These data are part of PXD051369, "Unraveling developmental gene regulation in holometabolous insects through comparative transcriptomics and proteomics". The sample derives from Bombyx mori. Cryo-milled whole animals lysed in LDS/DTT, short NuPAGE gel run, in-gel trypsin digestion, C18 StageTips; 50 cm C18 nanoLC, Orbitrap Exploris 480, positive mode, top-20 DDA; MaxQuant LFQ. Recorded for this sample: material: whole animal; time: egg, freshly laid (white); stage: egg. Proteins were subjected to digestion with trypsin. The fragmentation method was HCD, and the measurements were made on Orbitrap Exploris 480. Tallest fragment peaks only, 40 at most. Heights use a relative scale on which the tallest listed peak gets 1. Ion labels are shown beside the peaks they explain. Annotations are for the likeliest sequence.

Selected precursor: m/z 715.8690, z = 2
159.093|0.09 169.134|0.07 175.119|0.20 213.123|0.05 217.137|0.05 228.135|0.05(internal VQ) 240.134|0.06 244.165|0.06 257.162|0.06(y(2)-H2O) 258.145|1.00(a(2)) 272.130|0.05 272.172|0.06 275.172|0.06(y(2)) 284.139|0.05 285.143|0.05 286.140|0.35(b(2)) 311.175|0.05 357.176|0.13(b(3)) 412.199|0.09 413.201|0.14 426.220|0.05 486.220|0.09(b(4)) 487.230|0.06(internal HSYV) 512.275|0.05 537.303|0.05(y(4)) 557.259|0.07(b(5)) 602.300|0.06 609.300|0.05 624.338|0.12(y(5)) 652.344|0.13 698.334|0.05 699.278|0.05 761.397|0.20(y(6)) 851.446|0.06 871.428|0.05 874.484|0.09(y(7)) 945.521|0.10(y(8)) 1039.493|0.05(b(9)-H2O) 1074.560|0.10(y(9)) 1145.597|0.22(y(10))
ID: [Carbamidomethyl]-DLAEAIHSYVQK
How sure: 55%
Alternative assignments: D[Carbamidomethyl]LAEAIHSYVQK 15%
Too few site-determining ions to place the modification firmly.
Precursor neutral mass: 1429.723 Da